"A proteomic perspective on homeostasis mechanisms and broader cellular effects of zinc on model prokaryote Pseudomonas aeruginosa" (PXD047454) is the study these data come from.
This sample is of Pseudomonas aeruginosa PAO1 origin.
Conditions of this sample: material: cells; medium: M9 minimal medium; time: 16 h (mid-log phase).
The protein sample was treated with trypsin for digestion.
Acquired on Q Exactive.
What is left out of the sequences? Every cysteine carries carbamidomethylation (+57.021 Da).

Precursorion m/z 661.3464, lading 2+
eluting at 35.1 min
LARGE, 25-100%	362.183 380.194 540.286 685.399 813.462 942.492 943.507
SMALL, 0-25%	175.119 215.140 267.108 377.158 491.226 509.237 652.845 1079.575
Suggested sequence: EIHEQPSVVQR [near certain]
Chemical formula: C56H92N18O19; Monoisotopic mass: 1320.6786 Da; Matched intensity: 91%; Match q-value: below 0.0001; Source protein: Glutamine--fructose-6-phosphate aminotransferase [isomerizing] (glmS, Q9HT25); Position in protein: 257-267; Residues whose order the peaks leave open: E1-I2, P6-Q10
Assigned peaks:
y(1)	175.119
y(6)	685.399
y(7)	813.462
y(8)	942.492
y(9)	1079.575
y(9)^2+	540.286
b(3)	380.194
b(4)	509.237
b(3)-H2O	362.183
b(4)-H2O	491.226
a(2)	215.140
precursor-NH3^2+	652.845
int(HE)	267.108